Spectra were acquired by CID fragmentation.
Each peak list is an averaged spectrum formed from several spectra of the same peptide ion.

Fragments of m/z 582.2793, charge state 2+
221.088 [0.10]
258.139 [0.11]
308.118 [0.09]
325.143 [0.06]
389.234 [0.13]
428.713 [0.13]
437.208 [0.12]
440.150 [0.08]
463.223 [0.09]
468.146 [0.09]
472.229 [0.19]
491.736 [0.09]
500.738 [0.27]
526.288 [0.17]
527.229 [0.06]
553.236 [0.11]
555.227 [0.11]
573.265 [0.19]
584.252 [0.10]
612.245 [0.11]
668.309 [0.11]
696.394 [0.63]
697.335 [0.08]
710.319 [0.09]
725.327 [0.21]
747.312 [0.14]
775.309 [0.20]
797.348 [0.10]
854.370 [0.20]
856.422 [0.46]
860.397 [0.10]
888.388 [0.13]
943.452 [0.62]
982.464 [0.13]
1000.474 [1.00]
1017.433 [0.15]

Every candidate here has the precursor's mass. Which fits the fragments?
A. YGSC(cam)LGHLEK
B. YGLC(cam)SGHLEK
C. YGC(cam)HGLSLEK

YGSC(cam)LGHLEK, candidate A.

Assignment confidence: confident, 99%
Fragment ions:
389.234 → y3
526.288 → y4
696.394 → y6
856.422 → y7
428.713 → y7++
943.452 → y8
472.229 → y8++
1000.474 → y9
500.738 → y9++
221.088 → b2
308.118 → b3
468.146 → b4
775.309 → b7
888.388 → b8
1017.433 → b9
258.139 → y2-H2O
463.223 → y8-H2O++
982.464 → y9-H2O
491.736 → y9-H2O++
440.150 → a4
747.312 → a7
860.397 → a8
573.265 → parent-H2O++
437.208 → internal GHLE